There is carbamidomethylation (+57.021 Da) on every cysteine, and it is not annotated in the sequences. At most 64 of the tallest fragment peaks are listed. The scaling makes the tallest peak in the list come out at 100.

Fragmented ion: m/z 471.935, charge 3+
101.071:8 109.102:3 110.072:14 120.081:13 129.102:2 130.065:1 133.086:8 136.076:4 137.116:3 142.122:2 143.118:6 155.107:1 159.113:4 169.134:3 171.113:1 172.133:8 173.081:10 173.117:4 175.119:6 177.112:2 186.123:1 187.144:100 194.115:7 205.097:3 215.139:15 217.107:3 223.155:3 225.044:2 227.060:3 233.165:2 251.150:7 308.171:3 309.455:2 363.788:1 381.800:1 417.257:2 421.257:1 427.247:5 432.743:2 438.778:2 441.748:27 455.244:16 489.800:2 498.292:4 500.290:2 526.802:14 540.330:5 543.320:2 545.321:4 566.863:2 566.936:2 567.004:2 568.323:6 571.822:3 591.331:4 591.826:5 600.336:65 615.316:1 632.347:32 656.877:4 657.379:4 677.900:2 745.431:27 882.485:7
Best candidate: TLFGLHLSQKRN, very high, 99%
PTMs: none
Elemental formula: C63H104N20O17
Calculated monoisotopic mass: 1412.7888 Da
Explained intensity: 74%
Observed mass: 1412.783 Da
Ions assigned:
mz,ion
101.071,immonium Q
110.072,immonium H
120.081,immonium F
143.118,int. GL-CO
171.113,int. GL
187.144,a2
205.097,int. FG
215.139,b2
223.155,int. LH-CO
251.150,int. LH
308.171,int. GLH
417.257,y3
421.257,int. GLHL
432.743,y7-H2O²⁺
441.748,y7²⁺
498.292,y8²⁺
500.290,int. SQKR
526.802,y9²⁺
545.321,y4
591.331,y10-H2O²⁺
591.826,y10-NH3²⁺
600.336,y10²⁺
615.316,y5-NH3
632.347,y5
656.877,y11²⁺
657.379,y11²⁺ isotope
745.431,y6
882.485,y7

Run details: The sample was sourced from Homo sapiens. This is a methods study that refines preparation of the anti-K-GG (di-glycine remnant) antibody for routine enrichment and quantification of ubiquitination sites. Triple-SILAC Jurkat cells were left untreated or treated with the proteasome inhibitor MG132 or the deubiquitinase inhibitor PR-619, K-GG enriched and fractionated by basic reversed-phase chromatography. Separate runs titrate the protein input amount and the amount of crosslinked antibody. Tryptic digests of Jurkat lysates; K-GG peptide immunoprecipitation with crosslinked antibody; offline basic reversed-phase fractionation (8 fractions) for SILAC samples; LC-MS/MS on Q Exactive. The sample: strain: Jurkat; extract: K-GG peptide immunoprecipitation; method: SILAC triple labelling (light/medium/heavy), basic reversed-phase fractionation; fraction: basic reversed-phase fraction 1. For these spectra the fragmentation method was HCD.